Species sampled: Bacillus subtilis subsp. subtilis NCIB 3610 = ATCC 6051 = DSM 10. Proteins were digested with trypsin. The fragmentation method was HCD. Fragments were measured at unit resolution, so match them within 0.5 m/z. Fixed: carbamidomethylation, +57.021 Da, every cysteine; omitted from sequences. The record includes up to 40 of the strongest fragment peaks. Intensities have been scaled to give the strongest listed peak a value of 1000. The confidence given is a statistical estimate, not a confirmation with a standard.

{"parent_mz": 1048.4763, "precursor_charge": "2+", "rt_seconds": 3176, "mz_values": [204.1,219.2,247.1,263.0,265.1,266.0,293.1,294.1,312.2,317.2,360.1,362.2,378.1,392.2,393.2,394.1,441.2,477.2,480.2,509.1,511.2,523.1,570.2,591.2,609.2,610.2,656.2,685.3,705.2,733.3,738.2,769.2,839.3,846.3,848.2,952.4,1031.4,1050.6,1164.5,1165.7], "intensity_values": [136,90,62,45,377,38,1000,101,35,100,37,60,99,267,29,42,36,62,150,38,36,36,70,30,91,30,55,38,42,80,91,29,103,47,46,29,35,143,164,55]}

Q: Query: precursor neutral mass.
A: First m/z − 1.00728, then × 2: 2094.938 Da.

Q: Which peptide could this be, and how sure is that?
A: YEVFDDYDPLTEEYLGK, secure, 99%

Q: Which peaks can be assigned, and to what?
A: 204.1 is y2, 265.1 is a2, 293.1 is b2, 317.2 is y3, 392.2 is b3, 393.2 is b3 13C, 480.2 is y4, 511.2 is a4, 591.2 is y5-H2O, 609.2 is y5, 610.2 is y5 13C, 738.2 is y6, 769.2 is b6, 839.3 is y7, 952.4 is y8, 1031.4 is y9-H2O, 1164.5 is y10, 1165.7 is y10 13C